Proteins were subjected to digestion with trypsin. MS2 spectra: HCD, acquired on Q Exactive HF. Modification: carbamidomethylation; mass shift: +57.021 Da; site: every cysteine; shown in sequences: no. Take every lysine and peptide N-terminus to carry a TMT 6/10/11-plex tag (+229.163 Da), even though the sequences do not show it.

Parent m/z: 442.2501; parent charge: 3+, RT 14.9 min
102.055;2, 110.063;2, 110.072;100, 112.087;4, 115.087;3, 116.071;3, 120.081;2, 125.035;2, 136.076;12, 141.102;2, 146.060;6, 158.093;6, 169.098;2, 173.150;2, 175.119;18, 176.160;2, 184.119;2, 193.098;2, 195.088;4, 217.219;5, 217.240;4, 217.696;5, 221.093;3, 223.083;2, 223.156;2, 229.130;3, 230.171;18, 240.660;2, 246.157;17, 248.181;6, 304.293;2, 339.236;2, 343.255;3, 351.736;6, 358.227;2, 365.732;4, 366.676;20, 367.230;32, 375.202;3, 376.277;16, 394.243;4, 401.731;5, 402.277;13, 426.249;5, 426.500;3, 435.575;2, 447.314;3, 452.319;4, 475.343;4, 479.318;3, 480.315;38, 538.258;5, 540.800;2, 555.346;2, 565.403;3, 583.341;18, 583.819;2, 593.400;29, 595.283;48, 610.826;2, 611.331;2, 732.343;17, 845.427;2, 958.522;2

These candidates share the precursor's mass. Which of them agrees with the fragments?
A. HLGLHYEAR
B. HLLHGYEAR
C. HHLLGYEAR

HLLHGYEAR, candidate B. Number of matched b and y ions: 11 for A, 15 for B and 10 for C.

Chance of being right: 99%
Interpreted peaks: 102.055 (Imm-E), 110.072 (Imm-H), 112.087 (Imm-R-NH3), 136.076 (Imm-Y), 158.093 (y1-NH3+), 175.119 (y1+), 184.119 (b1++), 193.098 (internal-GY-CO), 195.088 (internal-HG), 221.093 (internal-GY), 229.130 (y2-NH3+), 230.171 (whole tag), 240.660 (b2++), 246.157 (y2+), 339.236 (a1+), 365.732 (b4++), 366.676 (y6++), 367.230 (b1+), 375.202 (y3+), 394.243 (b5++), 452.319 (a2+), 480.315 (b2+), 538.258 (y4+), 565.403 (a3+), 593.400 (b3+), 595.283 (y5+), 732.343 (y6+), 845.427 (y7+)